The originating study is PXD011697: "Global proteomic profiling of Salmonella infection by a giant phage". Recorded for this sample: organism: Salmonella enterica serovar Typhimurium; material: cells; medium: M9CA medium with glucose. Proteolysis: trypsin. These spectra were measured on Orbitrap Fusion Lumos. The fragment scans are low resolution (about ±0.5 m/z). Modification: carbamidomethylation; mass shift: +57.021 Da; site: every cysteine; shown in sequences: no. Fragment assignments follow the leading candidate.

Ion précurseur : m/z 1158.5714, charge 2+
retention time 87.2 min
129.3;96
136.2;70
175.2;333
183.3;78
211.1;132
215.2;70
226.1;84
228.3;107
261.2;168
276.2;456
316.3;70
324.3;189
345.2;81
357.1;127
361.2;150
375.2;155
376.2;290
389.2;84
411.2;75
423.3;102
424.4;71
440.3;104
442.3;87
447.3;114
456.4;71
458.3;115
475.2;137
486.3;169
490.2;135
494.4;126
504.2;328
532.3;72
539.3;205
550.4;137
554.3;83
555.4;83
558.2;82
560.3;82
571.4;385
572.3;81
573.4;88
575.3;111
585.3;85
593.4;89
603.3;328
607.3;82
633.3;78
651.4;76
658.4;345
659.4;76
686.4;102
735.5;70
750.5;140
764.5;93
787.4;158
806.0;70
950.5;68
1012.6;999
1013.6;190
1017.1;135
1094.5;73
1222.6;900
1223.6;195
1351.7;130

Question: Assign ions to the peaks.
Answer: y1 +R at 175.2, y2 +W at 361.2, y4 +PL at 571.4, y5 +S at 658.4, y6 +E at 787.4, y8 +PQ at 1012.6, y10 +PL at 1222.6, y11 +E at 1351.7, b2 +GA at 129.3, b3 +M(+15.99) at 276.2, b4 +L at 389.2, b5 +D at 504.2, b6 +V at 603.3, b7 +F at 750.5, b10 +SQE at 1094.5, y3-H2O at 456.4, y4-NH3 at 554.3, b5-H2O at 486.3, b6-H2O at 585.3, a6 at 575.3, y4 isotope at 572.3, y5 isotope at 659.4, y8 isotope at 1013.6, y10 isotope at 1223.6

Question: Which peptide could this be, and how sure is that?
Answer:
1. GAM(+15.99)LDVFSQEPLPQESPLWR (firm, 99%)